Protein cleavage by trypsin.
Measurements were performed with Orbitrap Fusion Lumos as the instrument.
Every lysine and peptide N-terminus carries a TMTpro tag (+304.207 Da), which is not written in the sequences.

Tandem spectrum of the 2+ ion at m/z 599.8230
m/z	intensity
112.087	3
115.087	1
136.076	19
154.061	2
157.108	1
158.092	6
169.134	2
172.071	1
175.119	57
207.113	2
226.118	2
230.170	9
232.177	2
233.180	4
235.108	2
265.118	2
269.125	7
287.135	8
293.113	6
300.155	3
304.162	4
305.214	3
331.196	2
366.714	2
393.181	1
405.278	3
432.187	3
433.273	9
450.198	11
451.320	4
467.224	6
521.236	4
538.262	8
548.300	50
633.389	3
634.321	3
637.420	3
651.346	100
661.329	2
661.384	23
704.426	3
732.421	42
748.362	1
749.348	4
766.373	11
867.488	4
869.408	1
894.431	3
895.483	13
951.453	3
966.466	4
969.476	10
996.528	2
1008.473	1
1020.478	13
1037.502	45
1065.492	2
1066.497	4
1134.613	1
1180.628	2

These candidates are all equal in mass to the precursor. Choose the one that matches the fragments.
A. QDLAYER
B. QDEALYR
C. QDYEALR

The answer is A. Matched ions (b and y): 11 for A, 5 for B and 5 for C.

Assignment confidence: very high, 99%
Interpreted peaks: y(1) at 175.119 | y(2) at 304.162 | y(3) at 467.224 | y(4) at 538.262 | y(5) at 651.346 | y(6) at 766.373 | b(1) at 433.273 | b(2) at 548.300 | b(3) at 661.384 | b(4) at 732.421 | b(5) at 895.483 | y(1)-H2O at 157.108 | y(1)-NH3 at 158.092 | y(2)-NH3 at 287.135 | y(3)-NH3 at 450.198 | y(4)-NH3 at 521.236 | y(5)-NH3 at 634.321 | y(6)-H2O at 748.362 | y(6)-NH3 at 749.348 | a(1) at 405.278 | a(3) at 633.389 | a(4) at 704.426 | a(5) at 867.488 | int. AY-CO at 207.113 | int. AY at 235.108 | int. YE-CO at 265.118 | int. YE at 293.113 | int. DLA at 300.155 | Imm-R-NH3 at 112.087 | Imm-Y at 136.076 | intact tag at 305.214